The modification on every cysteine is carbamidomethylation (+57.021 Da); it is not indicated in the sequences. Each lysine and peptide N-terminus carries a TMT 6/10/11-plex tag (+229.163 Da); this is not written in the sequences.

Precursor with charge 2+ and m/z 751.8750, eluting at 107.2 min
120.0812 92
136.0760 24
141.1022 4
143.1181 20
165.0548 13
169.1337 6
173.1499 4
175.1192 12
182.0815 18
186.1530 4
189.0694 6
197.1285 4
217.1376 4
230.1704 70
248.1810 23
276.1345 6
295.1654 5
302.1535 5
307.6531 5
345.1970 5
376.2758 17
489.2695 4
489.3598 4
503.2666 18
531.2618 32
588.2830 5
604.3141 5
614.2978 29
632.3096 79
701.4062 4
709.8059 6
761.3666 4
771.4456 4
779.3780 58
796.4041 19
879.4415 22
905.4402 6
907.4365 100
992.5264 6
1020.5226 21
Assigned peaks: 182.0815: y1 | 295.1654: y2 | 345.1970: b1 | 531.2618: b3 | 632.3096: b4 | 779.3780: b5 | 907.4365: b6 | 1020.5226: b7 | 614.2978: b4-H2O | 761.3666: b5-H2O | 503.2666: a3 | 604.3141: a4 | 879.4415: a6 | 992.5264: a7 | 189.0694: int MG | 276.1345: int FQ | 302.1535: int LMG | 120.0812: F immonium | 136.0760: Y immonium | 230.1704: tag ion
Call: DGETFQLMGLY (prob. 99%)
Modifications: only the fixed ones | Molecular formula: C65[13C]4H104N13[15N]O21S | Theoretical neutral mass: 1501.7326 Da | Error: +1.9 ppm | Share of listed intensity explained: 78% | Backbone bonds with an ion: 8 of 10 | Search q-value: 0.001 | Cleavage: one end was not made by the enzyme

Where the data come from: The sample was taken from Mus musculus. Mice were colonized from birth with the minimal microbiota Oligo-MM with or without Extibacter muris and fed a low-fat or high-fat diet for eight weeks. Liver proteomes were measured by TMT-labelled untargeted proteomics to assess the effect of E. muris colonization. Sample conditions: material: liver. The proteins underwent trypsin digestion. For these measurements the instrument was Q Exactive HF.